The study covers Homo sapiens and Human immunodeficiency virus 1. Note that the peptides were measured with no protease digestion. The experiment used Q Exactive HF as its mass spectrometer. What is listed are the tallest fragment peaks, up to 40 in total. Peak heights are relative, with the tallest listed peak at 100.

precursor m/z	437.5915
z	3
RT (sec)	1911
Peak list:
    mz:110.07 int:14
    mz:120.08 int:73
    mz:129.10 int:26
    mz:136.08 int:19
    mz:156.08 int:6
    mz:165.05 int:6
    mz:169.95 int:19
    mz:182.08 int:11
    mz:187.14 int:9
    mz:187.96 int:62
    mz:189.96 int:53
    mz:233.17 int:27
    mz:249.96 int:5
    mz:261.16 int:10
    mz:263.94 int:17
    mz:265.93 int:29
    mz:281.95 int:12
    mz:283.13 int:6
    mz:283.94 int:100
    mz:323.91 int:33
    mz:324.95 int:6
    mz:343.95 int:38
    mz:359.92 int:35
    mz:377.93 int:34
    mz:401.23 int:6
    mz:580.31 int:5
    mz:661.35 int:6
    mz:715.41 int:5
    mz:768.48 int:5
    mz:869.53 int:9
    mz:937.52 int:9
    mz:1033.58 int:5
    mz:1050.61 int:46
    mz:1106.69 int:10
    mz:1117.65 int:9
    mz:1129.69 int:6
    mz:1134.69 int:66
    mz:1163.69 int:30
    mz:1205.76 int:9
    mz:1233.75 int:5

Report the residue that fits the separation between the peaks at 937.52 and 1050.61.
Between the peaks lies a gap of 113.09, matching leucine or isoleucine (L/I), for which the residue mass is 113.08.

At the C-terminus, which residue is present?
The residue is tyrosine (Y).

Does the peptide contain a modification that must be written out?
No modifications to list.

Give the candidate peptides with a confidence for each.
FLIKRNKQTY
ID confidence: almost certain

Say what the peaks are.
120.08: Imm-F; 136.08: Imm-Y; 182.08: y1; 233.17: a2; 261.16: b2; 283.13: y2; 937.52: y7; 1033.58: y8-NH3; 1050.61: y8; 1129.69: b9; 1163.69: y9

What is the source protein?
Large ribosomal subunit protein eL28 (RPL28, P46779, Homo sapiens), residues 16 to 25.

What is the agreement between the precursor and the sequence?
Theory gives m/z 437.5908; the error is then +1.5 ppm.